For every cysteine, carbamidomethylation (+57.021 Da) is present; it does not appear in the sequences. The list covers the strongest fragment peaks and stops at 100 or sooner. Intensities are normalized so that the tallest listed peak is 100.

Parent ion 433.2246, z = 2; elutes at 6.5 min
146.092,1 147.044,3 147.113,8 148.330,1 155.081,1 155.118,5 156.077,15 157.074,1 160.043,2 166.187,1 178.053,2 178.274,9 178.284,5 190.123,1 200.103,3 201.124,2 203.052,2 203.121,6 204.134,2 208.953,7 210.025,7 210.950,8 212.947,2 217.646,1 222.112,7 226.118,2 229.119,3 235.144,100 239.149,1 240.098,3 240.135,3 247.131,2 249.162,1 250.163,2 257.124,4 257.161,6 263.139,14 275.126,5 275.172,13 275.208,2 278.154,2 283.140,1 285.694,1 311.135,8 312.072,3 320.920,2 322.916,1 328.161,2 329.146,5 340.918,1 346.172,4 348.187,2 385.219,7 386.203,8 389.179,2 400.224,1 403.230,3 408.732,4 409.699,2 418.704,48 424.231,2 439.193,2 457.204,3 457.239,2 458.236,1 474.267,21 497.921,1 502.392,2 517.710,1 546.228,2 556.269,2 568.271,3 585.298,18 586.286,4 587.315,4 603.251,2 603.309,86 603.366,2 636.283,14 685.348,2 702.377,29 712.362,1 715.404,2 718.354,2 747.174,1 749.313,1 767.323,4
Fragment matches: 147.113 -> y1+, 275.172 -> y2+, 403.230 -> y3+, 474.267 -> y4+, 603.309 -> y5+, 702.377 -> y6+, 263.139 -> b2+, 257.161 -> y2-H2O+, 385.219 -> y3-H2O+, 386.203 -> y3-NH3+, 457.239 -> y4-NH3+, 585.298 -> y5-H2O+, 586.286 -> y5-NH3+, 685.348 -> y6-NH3+, 235.144 -> a2+, 200.103 -> int AQ, 201.124 -> int VE-CO, 229.119 -> int VE, 257.124 -> int QQ, 311.135 -> int EAQ-H2O, 328.161 -> int AQQ, 329.146 -> int EAQ, 457.204 -> int EAQQ
Best hit: YVEAQQK
P(correct): 0.99
PTMs: none
Chemical formula: C38H60N10O13
Calculated monoisotopic mass: 864.4341 Da
Error: +0.6 ppm
Matched intensity: 60%
Cleavages seen: 6 of 6
Protein: Breast cancer type 2 susceptibility protein (BRCA2, P51587)
Species: Homo sapiens
Stretches of unproven order: none

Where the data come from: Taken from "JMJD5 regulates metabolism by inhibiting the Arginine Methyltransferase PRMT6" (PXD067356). Species in the dataset: Homo sapiens and Mus musculus. Cleaved with trypsin. Setup: Orbitrap Fusion Lumos, HCD.